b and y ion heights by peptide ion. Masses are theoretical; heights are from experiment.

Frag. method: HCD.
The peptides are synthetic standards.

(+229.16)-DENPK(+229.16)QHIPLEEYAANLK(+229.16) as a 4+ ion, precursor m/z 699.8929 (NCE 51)
345.197/360 "b1"
376.276/839 "y1"
436.575/50 "b7+++"
474.240/340 "b2"
489.360/290 "y2"
521.800/829 "b5++"
585.830/999 "b6++"
588.283/599 "b3"
603.403/200 "y3"
640.358/639 "y9++"
654.359/480 "b7++"
674.440/160 "y4"
685.335/40 "b4"
710.901/60 "b8++"
745.477/70 "y5"
1042.593/30 "b5"
1170.652/20 "b6"

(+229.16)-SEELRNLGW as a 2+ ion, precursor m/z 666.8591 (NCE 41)
205.097/170 "y1"
262.119/210 "y2"
317.202/130 "b1"
375.203/20 "y3"
422.740/320 "b5++"
446.245/310 "b2"
479.761/160 "b6++"
536.303/40 "b7++"
564.814/90 "b8++"
575.287/999 "b3"
645.347/90 "y5"
688.371/380 "b4"
758.431/380 "y6"
844.473/30 "b5"
887.473/150 "y7"
958.516/10 "b6"
1016.516/80 "y8"

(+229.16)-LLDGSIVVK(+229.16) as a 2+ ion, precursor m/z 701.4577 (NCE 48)
343.254/999 "b1"
344.252/80 "y4++"
376.276/709 "y1"
456.338/280 "b2"
475.344/420 "y2"
571.365/709 "b3"
574.413/270 "y3"
628.387/250 "b4"
715.419/699 "b5"
828.503/230 "b6"
831.550/70 "y6"
927.571/120 "b7"
946.577/40 "y7"
1026.640/20 "b8"
1059.661/20 "y8"

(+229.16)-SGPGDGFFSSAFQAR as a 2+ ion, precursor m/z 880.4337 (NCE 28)
175.119/190 "y1"
246.156/30 "y2"
317.202/230 "b1"
374.224/190 "b2"
521.283/20 "y4"
528.298/30 "b4"
592.320/30 "y5"
643.325/999 "b5"
679.352/40 "y6"
700.346/40 "b6"
722.336/50 "y14++"
766.384/70 "y7"
847.415/110 "b7"
913.453/70 "y8"
994.483/70 "b8"
1060.521/20 "y9"
1081.515/20 "b9"
1117.542/549 "y10"
1239.584/60 "b11"
1386.644/90 "y13"
1443.665/70 "y14"
1585.748/20 "b14"

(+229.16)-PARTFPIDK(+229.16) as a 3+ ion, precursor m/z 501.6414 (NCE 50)
277.684/280 "b3++"
327.223/40 "b1"
328.208/80 "b4++"
351.223/20 "y4++"
376.276/999 "y1"
398.260/500 "b2"
401.742/40 "b5++"
450.269/50 "b6++"
491.303/539 "y2"
506.811/20 "b7++"
554.361/60 "b3"
564.324/20 "b8++"
604.387/280 "y3"
655.409/40 "b4"
701.440/270 "y4"
802.477/30 "b5"
848.508/30 "y5"
899.530/40 "b6"

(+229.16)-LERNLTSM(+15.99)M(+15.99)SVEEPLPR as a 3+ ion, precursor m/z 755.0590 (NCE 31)
175.119/100 "y1"
272.172/100 "y2"
482.309/999 "y4"
611.351/300 "y5"
740.394/400 "y6"
826.913/200 "b12++"
839.462/200 "y7"
891.434/500 "b13++"
926.494/200 "y8"

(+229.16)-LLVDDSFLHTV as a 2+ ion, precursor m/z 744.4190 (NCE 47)
110.071/999 "imm. H"
219.134/20 "y2"
343.254/549 "b1"
352.192/10 "y6++"
356.193/30 "y3"
456.338/340 "b2"
555.407/180 "b3"
670.434/200 "b4"
785.461/450 "b5"
872.493/260 "b6"
1019.561/60 "b7"

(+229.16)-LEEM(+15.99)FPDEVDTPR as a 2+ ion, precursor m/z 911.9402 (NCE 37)
175.119/300 "y1"
272.172/330 "y2"
343.254/360 "b1"
373.219/999 "y3"
472.297/430 "b2"
488.246/60 "y4"
587.315/160 "y5"
601.339/509 "b3"
716.357/519 "y6"
748.375/100 "b4"
895.443/90 "b5"
928.437/200 "y8"
1075.505/100 "y9"
1107.523/30 "b7"
1236.566/20 "b8"
1450.661/20 "b10"

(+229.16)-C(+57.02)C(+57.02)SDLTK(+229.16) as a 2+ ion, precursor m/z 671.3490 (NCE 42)
376.276/539 "y1"
390.201/310 "b1"
477.323/310 "y2"
550.232/130 "b2"
590.407/490 "y3"
637.264/80 "b3"
705.434/100 "y4"
752.290/999 "b4"
792.466/110 "y5"
865.375/250 "b5"
952.497/110 "y6"
966.422/160 "b6"

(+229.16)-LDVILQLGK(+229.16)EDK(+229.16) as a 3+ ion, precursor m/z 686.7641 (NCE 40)
343.254/230 "b1"
376.276/639 "y1"
458.281/999 "b2"
489.305/40 "y4++"
491.303/150 "y2"
517.816/130 "y5++"
557.350/519 "b3"
574.358/110 "y6++"
620.345/130 "y3"
638.387/80 "y7++"
670.434/430 "b4"
694.929/130 "y8++"
719.974/40 "b9++"
751.471/90 "y9++"
783.518/210 "b5"
801.006/90 "y10++"
842.008/110 "b11++"
858.519/70 "y11++"
911.576/160 "b6"
977.603/20 "y4"
1024.660/60 "b7"
1034.625/130 "y5"
1081.682/20 "b8"
1147.709/80 "y6"
1275.767/40 "y7"
1388.851/40 "y8"

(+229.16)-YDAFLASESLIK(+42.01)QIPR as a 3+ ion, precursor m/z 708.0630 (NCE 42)
175.119/230 "y1"
272.172/559 "y2"
385.256/120 "y3"
508.260/280 "b2"
513.314/210 "y4"
579.298/480 "b3"
683.420/460 "y5"
726.366/999 "b4"
796.504/380 "y6"
839.450/400 "b5"
909.588/140 "y7"
910.487/250 "b6"
996.620/220 "y8"
1125.663/40 "y9"
1212.695/60 "y10"

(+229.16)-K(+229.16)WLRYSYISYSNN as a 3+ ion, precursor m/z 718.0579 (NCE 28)
133.061/448 "y1"
247.104/379 "y2"
294.218/69 "b1++"
334.136/207 "y3"
497.199/69 "y4"
521.850/34 "b4++"
584.231/69 "y5"
646.898/69 "b6++"
728.429/413 "b7++"
784.971/586 "b8++"
828.487/999 "b9++"
910.019/655 "b10++"
953.535/827 "b11++"
1010.556/517 "b12++"

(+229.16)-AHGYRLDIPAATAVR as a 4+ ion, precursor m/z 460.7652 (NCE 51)
175.119/739 "y1"
219.637/290 "b2++"
248.147/110 "b3++"
272.156/100 "b5+++"
274.187/170 "y2"
301.207/370 "b1"
329.679/40 "b4++"
343.203/20 "y7++"
345.224/240 "y3"
348.193/230 "b7+++"
407.730/310 "b5++"
438.266/120 "b2"
446.272/200 "y4"
464.272/40 "b6++"
495.288/120 "b3"
517.309/170 "y5"
521.785/999 "b7++"
578.327/10 "b8++"
588.346/100 "y6"
658.351/50 "b4"
685.399/20 "y7"
814.452/40 "b5"

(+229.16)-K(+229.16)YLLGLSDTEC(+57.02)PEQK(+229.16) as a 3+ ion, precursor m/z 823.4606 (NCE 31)
294.218/13 "b1++"
365.718/270 "y4++"
375.749/67 "b2++"
376.276/230 "y1"
432.291/189 "b3++"
445.734/175 "y5++"
488.833/216 "b4++"
504.334/230 "y2"
517.344/216 "b5++"
573.886/243 "b6++"
587.428/40 "b1"
617.402/162 "b7++"
633.377/95 "y3"
674.916/580 "b8++"
725.440/230 "b9++"
730.430/999 "y4"
750.491/40 "b2"
789.961/432 "b10++"
863.576/54 "b3"
869.976/391 "b11++"
890.460/324 "y5"
976.660/67 "b4"
983.024/54 "b13++"
1019.503/135 "y6"
1033.681/54 "b5"
1047.053/27 "b14++"
1120.551/175 "y7"
1146.765/54 "b6"
1233.797/27 "b7"
1235.578/81 "y8"
1322.610/95 "y9"
1348.824/67 "b8"
1449.872/27 "b9"
1492.715/54 "y11"
1578.914/67 "b10"
1605.799/27 "y12"
1738.945/27 "b11"